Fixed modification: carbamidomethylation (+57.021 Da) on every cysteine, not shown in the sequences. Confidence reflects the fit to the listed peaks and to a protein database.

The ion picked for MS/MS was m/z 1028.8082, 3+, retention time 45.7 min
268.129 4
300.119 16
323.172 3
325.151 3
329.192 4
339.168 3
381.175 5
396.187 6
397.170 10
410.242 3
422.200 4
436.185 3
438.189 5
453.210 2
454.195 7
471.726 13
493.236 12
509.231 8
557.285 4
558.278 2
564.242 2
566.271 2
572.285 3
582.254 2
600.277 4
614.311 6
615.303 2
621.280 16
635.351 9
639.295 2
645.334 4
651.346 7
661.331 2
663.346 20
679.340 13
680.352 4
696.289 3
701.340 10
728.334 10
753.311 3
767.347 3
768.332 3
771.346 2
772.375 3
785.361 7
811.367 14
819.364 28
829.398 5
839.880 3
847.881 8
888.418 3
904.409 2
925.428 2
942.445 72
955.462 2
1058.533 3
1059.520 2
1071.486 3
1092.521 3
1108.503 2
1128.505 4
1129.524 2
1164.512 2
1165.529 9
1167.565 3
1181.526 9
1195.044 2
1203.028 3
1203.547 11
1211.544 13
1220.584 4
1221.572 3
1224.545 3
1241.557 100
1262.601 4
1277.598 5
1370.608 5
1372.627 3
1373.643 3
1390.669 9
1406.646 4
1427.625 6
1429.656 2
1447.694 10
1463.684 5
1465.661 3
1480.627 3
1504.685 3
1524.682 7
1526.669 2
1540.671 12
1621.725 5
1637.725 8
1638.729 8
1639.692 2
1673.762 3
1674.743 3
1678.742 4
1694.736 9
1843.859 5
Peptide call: GLP[Oxidation]GPPGAP[Oxidation]GPQGFQGPP[Oxidation]GEP[Oxidation]GEP[Oxidation]GASGPMGPR (favoured)
Neutral mass: 3083.403 Da
Peak assignments:
* 268.13 = int(P[Oxidation]GP)
* 300.12 = int(P[Oxidation]GE)
* 323.17 = b4-H2O
* 325.15 = int(GPP[Oxidation]G)
* 329.19 = y3
* 339.17 = int(PGAP[Oxidation])
* 396.19 = int(P[Oxidation]GPQ)
* 397.17 = int(PP[Oxidation]GE)
* 422.20 = int(P[Oxidation]GPPG)
* 453.21 = int(P[Oxidation]GPQG)
* 471.73 = y10²⁺
* 557.29 = y5
* 600.28 = int(P[Oxidation]GPQGF)
* 614.31 = y6
* 621.28 = y13²⁺
* 635.35 = a8
* 645.33 = b8-H2O
* 663.35 = b8
* 701.34 = y7
* 772.38 = y8
* 819.36 = y17²⁺
* 829.40 = y9
* 847.88 = y18²⁺
* 925.43 = y10-NH3
* 942.45 = y10
* 1058.53 = b12
* 1071.49 = y11
* 1128.51 = y12
* 1203.03 = y25-NH3²⁺
* 1211.54 = y25²⁺
* 1224.55 = y13-NH3
* 1241.56 = y13
* 1262.60 = b14
* 1370.61 = y14
* 1372.63 = y29²⁺
* 1373.64 = b15-NH3
* 1390.67 = b15
* 1427.63 = y15
* 1447.69 = b16
* 1540.67 = y16
* 1637.73 = y17
* 1638.73 = y17 isotope
* 1694.74 = y18
* 1843.86 = b20

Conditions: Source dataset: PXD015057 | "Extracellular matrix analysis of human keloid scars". In terms of species, the sample is from Homo sapiens. Conditions of this sample: material: dermis (de-epithelialized skin); extract: 4 M guanidine hydrochloride (integral ECM fraction). Digest: trypsin. Data were collected on Q Exactive.